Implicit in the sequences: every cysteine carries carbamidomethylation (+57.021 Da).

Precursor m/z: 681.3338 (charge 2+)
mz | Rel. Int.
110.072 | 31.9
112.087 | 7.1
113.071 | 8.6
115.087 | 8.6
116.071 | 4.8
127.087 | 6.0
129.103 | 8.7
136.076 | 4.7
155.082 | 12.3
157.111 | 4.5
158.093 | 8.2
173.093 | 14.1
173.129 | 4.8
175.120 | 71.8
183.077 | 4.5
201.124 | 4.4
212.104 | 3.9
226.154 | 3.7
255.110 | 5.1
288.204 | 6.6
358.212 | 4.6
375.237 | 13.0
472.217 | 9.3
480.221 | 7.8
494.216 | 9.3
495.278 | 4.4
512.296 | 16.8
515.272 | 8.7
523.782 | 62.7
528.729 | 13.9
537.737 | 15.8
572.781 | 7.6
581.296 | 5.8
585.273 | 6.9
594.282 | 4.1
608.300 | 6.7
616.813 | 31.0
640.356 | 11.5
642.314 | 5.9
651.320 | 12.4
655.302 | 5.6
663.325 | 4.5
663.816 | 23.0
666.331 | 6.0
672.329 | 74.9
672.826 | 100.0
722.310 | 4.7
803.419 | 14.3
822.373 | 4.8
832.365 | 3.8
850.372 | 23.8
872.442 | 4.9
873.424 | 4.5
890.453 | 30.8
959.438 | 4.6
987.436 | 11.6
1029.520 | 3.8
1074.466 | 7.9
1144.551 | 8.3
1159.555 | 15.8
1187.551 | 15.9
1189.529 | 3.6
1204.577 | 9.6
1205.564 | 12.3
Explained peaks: 175.120 (y1), 288.204 (y2), 375.237 (y3), 512.296 (y4), 640.356 (y5), 803.419 (y6), 890.453 (y7), 523.782 (y8 2+), 581.296 (y9 2+), 616.813 (y10 2+), 472.217 (b4), 722.310 (b6), 850.372 (b7), 987.436 (b8), 494.216 (b8 2+), 1074.466 (b9), 537.737 (b9 2+), 1187.551 (b10), 594.282 (b10 2+), 157.111 (y1-H2O), 158.093 (y1-NH3), 358.212 (y3-NH3), 872.442 (y7-H2O), 873.424 (y7-NH3), 1029.520 (y8-NH3), 515.272 (y8-NH3 2+), 1144.551 (y9-NH3), 572.781 (y9-NH3 2+), 608.300 (y10-NH3 2+), 183.077 (b2-H2O), 832.365 (b7-H2O), 528.729 (b9-H2O 2+), 585.273 (b10-H2O 2+), 173.093 (a2), 822.373 (a7), 959.438 (a8), 1159.555 (a10), 672.329 (precursor-H2O 2+), 672.826 (precursor-NH3 2+), 173.129 (internal SL-CO), 201.124 (internal SL), 110.072 (imm. H), 112.087 (imm. R-NH3), 136.076 (imm. Y)
Best candidate: EADRSYQHSLR
Assignment confidence: very high
Monoisotopic mass: 1360.6484 Da; Precursor mass error: +3.4 ppm; Explained intensity: 82%; Backbone bonds with an ion: 10 of 10; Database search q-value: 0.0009; Source protein: Laminin subunit gamma-2 (LAMC2, Q13753); Protein positions: 840-850; Protein's organism: Homo sapiens; Observed mass: 1360.653 Da; Termini: one end was not made by the enzyme; Order not fixed by the main ion series: none

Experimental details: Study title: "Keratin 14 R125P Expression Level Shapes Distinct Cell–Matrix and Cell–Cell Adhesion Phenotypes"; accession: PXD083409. The sample derives from Homo sapiens. Sample conditions: material: integrin adhesion complexes from keratinocytes; time: 72 h culture; extract: DTBP-crosslinked integrin adhesion complex isolation, in-gel trypsin digestion. Digest: trypsin. The instrument was Q Exactive HF.